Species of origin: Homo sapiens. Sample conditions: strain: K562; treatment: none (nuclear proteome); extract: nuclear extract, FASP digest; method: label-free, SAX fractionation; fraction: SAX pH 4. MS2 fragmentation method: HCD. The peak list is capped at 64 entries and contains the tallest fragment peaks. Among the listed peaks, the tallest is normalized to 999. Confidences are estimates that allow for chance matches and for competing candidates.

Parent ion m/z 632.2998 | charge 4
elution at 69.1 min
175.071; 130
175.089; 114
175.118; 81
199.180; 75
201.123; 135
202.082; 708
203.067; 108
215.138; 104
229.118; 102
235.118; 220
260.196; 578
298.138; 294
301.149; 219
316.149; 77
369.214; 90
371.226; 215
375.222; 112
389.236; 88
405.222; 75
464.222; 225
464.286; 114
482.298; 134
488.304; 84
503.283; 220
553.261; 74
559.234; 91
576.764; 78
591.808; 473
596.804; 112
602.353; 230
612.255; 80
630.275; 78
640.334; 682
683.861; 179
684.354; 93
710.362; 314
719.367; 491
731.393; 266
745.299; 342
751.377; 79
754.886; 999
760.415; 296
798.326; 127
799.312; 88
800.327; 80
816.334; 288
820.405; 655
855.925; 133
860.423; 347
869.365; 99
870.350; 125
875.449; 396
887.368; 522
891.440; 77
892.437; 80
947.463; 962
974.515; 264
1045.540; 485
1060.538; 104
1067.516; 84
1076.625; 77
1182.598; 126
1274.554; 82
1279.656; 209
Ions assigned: 260.196 (y2 +LK) | 389.236 (y3 +E) | 488.304 (y4 +V) | 760.415 (y7 +GNT) | 875.449 (y8 +D) | 974.515 (y9 +V) | 1045.540 (y10 +A) | 1182.598 (y11 +H) | 591.808 (y11^2) | 1279.656 (y12 +P) | 640.334 (y12^2) | 719.367 (y14^2 +AS) | 754.886 (y15^2 +A) | 820.405 (y16^2 +M) | 855.925 (y17^2 +A) | 891.440 (y18^2 +A) | 202.082 (b2 +SN) | 301.149 (b3 +V) | 559.234 (b5 +EE) | 630.275 (b6 +A) | 745.299 (b7 +D) | 816.334 (b8 +A) | 887.368 (b9 +A) | 371.226 (y3-18) | 710.362 (y14-18^2) | 612.255 (b6-18) | 798.326 (b8-18) | 799.312 (b8-17) | 869.365 (b9-18) | 870.350 (b9-17) | 201.123 (internal TV) | 229.118 (internal VE) | 235.118 (internal PH) | 405.222 (internal PHAV)
Possible sequences:
1. SNVEEADAAMAASPHAVDGNTVELK	99%
Formula: C104H168N30O41S; Calculated monoisotopic mass: 2525.1704 Da; Mass error: -0.1 ppm; From protein: Heterogeneous nuclear ribonucleoprotein A0 (HNRNPA0, Q13151); Species: Homo sapiens; Precursor neutral mass: 2525.170 Da